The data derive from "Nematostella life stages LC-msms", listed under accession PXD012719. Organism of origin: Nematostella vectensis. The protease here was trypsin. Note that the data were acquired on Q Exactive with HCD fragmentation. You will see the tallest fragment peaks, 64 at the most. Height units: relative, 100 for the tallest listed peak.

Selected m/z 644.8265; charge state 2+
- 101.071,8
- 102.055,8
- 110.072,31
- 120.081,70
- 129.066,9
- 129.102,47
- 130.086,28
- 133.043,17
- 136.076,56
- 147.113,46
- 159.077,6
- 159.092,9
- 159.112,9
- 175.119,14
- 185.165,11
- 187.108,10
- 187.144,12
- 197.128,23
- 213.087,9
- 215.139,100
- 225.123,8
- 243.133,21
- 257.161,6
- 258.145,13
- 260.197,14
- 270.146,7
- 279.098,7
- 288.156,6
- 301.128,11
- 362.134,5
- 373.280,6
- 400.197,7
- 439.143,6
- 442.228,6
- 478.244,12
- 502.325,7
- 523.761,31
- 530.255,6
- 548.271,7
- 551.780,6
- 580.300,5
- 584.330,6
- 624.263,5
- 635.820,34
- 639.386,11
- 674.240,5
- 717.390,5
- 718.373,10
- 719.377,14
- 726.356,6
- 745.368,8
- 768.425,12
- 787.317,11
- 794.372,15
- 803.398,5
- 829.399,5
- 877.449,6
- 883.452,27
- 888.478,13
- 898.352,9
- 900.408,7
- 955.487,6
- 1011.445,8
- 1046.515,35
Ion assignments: 102.055 = a1+; 110.072 = Imm-H; 129.102 = y1-H2O+; 130.086 = y1-NH3+; 136.076 = Imm-Y; 147.113 = y1+; 215.139 = a2+; 225.123 = b2-H2O+; 243.133 = b2+; 260.197 = y2+; 279.098 = int YD; 373.280 = y3+; 442.228 = y7++; 502.325 = y4+; 523.761 = y8++; 580.300 = y9++; 635.820 = p-H2O++; 639.386 = y5+; 768.425 = y6+; 787.317 = b6+; 883.452 = y7+; 898.352 = b7-H2O+; 1011.445 = b8-H2O+; 1046.515 = y8+
Leading candidate: EIYDEHELLK, probability 99%
PTMs: none
Chemical formula: C58H89N13O20
Precursor error: +2.9 ppm
Backbone bonds with an ion: 9 of 9
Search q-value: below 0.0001
Measured neutral mass: 1287.638 Da
Residues whose order the peaks leave open: none